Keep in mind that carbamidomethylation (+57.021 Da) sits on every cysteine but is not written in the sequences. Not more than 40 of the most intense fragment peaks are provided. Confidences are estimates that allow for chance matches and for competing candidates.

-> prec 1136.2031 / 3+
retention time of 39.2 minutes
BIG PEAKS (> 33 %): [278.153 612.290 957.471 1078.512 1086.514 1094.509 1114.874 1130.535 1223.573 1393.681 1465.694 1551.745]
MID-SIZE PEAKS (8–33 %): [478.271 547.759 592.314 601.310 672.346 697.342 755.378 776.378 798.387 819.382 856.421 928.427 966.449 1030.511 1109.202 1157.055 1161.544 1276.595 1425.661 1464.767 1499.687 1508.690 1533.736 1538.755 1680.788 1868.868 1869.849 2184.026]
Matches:
1. FRAPEAM[Oxidation]FQPSFLGMESAGIHETTYNSIMK - 99%
Modified residues: oxidation on M7
Formula: C151H228N38O46S3
Calculated monoisotopic mass: 3405.5832 Da
Precursor error: +1.3 ppm
Intensity explained: 86%
Bond coverage: 20 of 29
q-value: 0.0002
Observed mass: 3405.587 Da
Order not shown by the fragments: F1-E5, P10-F12, S17-A18, G19-I20, M29-K30
Fragment assignments: 278.153 -> y2+, 478.271 -> y4+, 547.759 -> b9++, 592.314 -> y5+, 601.310 -> b5+, 612.290 -> y10++, 672.346 -> b6+, 697.342 -> y12++, 755.378 -> y6+, 776.378 -> y14++, 798.387 -> b14++, 819.382 -> b7+, 856.421 -> y7+, 928.427 -> b16++, 957.471 -> y8+, 966.449 -> b8+, 1030.511 -> b9-CH4SO+, 1086.514 -> y9+, 1094.509 -> b9+, 1114.874 -> precursor-CH4SO+++, 1130.535 -> precursor-NH3+++, 1157.055 -> y21++, 1223.573 -> y10+, 1393.681 -> y12+, 1425.661 -> b12+, 1499.687 -> b27-H2O++, 1508.690 -> b27++, 1533.736 -> y14-H2O+, 1538.755 -> b13+, 1551.745 -> y14+, 1680.788 -> y15+, 1868.868 -> y17+, 2184.026 -> b20+

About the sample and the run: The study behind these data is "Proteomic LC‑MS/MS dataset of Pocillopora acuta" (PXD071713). Sample from Pocillopora acuta. The sample: material: whole larvae (pool of 10); time: stage 4 settler. Proteins were subjected to digestion with trypsin. Acquisition details: instrument Q Exactive HF, fragmentation HCD.